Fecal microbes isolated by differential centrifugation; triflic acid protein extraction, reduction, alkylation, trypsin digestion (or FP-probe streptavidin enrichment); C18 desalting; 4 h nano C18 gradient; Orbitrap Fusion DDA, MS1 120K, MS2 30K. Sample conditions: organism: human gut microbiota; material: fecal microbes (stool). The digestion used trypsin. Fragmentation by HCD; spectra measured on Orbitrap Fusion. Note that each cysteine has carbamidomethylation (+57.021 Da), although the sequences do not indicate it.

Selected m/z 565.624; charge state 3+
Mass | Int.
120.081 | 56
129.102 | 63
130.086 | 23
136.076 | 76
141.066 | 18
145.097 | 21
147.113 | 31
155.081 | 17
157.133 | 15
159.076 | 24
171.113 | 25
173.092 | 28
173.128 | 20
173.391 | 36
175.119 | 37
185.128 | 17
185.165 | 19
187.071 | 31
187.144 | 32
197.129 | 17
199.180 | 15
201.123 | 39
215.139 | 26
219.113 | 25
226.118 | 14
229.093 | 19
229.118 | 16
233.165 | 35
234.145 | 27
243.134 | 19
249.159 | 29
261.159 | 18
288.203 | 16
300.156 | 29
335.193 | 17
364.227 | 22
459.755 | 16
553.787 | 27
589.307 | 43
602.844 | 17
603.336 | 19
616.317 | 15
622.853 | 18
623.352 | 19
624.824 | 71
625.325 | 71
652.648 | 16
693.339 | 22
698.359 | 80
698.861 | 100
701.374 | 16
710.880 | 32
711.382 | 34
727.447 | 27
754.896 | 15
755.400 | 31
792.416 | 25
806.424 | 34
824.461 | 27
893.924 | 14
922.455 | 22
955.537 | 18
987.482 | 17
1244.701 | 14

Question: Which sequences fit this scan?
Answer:
1. ADIFAAGDKIDATATSK (0.99)

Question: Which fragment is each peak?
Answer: 120.081 imm. F, 129.102 y1-H2O, 130.086 y1-NH3, 147.113 y1, 159.076 a2, 187.071 b2, 234.145 y2, 300.156 b3, 335.193 y3, 553.787 y11^2, 616.317 y13-NH3^2, 624.824 y13^2, 625.325 y13^2 iso1, 693.339 y7, 698.359 y14^2, 698.861 y14^2 iso1, 754.896 y15^2, 806.424 y8

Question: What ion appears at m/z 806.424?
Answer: m/z 806.424 corresponds to y8, i.e. the last 8 residues (IDATATSK), charge 1+.

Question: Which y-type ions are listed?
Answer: y1, y2, y3, y7, y8, y11, y13, y14 and y15.

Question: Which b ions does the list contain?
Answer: b2 and b3.

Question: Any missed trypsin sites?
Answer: 1 left uncut: after K9.